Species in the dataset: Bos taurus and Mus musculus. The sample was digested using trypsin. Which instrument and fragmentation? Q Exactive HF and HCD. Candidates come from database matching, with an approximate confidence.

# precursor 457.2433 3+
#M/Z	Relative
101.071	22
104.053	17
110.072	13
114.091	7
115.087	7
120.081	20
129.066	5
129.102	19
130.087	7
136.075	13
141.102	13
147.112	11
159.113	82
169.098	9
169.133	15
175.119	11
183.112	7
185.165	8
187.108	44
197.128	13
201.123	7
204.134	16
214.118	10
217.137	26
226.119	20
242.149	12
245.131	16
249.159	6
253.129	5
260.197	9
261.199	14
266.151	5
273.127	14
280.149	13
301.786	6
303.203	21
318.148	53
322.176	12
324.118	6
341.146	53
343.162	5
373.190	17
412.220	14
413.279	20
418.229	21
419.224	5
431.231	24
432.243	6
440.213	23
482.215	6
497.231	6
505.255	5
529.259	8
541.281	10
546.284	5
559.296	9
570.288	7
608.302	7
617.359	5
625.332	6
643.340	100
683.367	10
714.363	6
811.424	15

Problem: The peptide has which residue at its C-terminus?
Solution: K, lysine.

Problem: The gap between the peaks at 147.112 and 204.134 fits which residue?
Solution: Here the gap is 57.022, a match for glycine (G) with its residue mass of 57.021.

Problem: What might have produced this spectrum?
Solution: SVMLQPAPQDVGK [near certain, 99%]

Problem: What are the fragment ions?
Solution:
m/z 101.071: Imm-Q
m/z 104.053: Imm-M
m/z 129.102: y1-H2O
m/z 130.087: y1-NH3
m/z 147.112: y1
m/z 159.113: a2
m/z 169.098: b2-H2O
m/z 187.108: b2
m/z 204.134: y2
m/z 217.137: internal ML-CO
m/z 226.119: internal QP
m/z 242.149: internal LQ
m/z 245.131: internal ML
m/z 266.151: internal PAP
m/z 303.203: y3
m/z 318.148: b3
m/z 322.176: y6^2
m/z 341.146: internal PQD
m/z 343.162: internal QDV
m/z 373.190: internal MLQ
m/z 418.229: y4
m/z 431.231: b4
m/z 440.213: internal PQDV
m/z 497.231: internal PQDVG
m/z 529.259: y5-NH3
m/z 541.281: b5-H2O
m/z 546.284: y5
m/z 559.296: b5
m/z 608.302: internal PAPQDV
m/z 625.332: y6-H2O
m/z 643.340: y6
m/z 811.424: y8

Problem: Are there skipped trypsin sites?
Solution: No site was missed.

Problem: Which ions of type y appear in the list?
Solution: y1, y2, y3, y4, y5, y6 and y8.

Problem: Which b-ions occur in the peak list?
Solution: b2, b3, b4 and b5.

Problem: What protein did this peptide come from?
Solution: S-arrestin (SAG, P08168, Bos taurus), residues 129 to 141; it is shared, with other genes numbering 1.